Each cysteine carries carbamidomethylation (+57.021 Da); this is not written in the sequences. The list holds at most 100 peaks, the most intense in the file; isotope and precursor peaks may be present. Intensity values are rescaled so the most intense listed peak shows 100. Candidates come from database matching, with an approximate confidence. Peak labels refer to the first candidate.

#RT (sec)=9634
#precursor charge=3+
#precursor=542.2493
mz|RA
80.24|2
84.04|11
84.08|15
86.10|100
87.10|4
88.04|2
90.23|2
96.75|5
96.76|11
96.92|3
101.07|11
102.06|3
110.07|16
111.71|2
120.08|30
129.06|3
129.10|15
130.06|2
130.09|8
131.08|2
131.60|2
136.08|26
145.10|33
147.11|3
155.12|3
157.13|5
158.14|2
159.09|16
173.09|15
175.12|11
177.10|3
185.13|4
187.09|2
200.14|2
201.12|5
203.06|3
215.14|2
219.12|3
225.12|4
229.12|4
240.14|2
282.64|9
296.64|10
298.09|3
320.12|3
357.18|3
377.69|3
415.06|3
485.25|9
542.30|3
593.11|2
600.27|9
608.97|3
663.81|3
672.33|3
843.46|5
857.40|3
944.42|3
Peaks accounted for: 175.12 -> y1, 485.25 -> y3, 600.27 -> y4, 857.40 -> y6, 944.42 -> y7, 296.64 -> b5-H2O++, 101.07 -> a1, 157.13 -> internal AI-CO, 185.13 -> internal AI, 298.09 -> internal CH, 84.04 -> immonium Q-NH3, 86.10 -> immonium L/I, 88.04 -> immonium D, 110.07 -> immonium H, 120.08 -> immonium F, 136.08 -> immonium Y, 159.09 -> immonium W, 87.10 -> immonium L/I isotope
Call: QAICHASAWDFYR
How sure: 0.90
PTMs: only the fixed ones
Elemental formula: C73H101N21O20S
Mass error: +0.5 ppm
Matched intensity: 57%
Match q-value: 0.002
From protein: Angiotensin-converting enzyme (TRIADDRAFT_37492, B3RUA8)
Residues: 822-834
Order not fixed by the main ion series: Q1-A6, A8-W9, F11-Y12

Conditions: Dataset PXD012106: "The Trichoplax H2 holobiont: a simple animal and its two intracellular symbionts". Sample: Trichoplax sp. H2. Sample conditions: material: whole animals. The peptides come from proteins digested with trypsin. Mass spectrometer Q Exactive, fragmentation HCD.